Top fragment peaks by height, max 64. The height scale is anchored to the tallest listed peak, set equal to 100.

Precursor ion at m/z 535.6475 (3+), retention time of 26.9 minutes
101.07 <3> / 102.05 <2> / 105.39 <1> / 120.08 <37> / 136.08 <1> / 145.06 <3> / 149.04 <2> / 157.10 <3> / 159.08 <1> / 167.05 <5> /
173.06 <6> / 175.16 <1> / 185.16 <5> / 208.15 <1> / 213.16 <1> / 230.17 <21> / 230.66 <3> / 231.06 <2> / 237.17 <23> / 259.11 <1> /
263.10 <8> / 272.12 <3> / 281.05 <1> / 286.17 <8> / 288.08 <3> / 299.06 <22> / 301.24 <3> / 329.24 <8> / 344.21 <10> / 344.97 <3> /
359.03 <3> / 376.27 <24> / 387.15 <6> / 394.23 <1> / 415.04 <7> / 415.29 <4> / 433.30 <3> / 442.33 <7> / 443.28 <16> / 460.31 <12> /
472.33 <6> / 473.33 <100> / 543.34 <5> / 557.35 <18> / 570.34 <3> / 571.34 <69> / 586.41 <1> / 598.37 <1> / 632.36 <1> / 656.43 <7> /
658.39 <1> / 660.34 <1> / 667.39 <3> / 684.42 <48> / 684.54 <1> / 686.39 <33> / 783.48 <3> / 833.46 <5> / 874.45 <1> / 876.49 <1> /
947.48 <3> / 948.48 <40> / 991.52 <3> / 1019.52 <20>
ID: (tmt)-VIDEFDAIPK(tmt) - 0.99
Modified residues: a TMT 6/10/11-plex tag on the N-terminus and a TMT 6/10/11-plex tag on K10 | Theoretical neutral mass: 1603.9227 Da | Mass error: -1.3 ppm | Measured neutral mass: 1603.921 Da
Interpreted peaks:
m/z 376.27: y1
m/z 473.33: y2
m/z 237.17: y2++
m/z 586.41: y3
m/z 329.24: b1
m/z 442.33: b2
m/z 557.35: b3
m/z 686.39: b4
m/z 833.46: b5
m/z 948.48: b6
m/z 1019.52: b7
m/z 301.24: a1
m/z 658.39: a4
m/z 991.52: a7
m/z 263.10: internal FD
m/z 102.05: E immonium
m/z 120.08: F immonium
m/z 230.17: tag ion

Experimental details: Origin (species): Qipengyuania flava. Sample details: strain: 21-3; genome: CP032228; material: cells; genotype: wild type; medium: 2216E marine broth in artificial seawater. Proteolysis: trypsin. Spectra were acquired by HCD fragmentation; the instrument was Q Exactive Plus.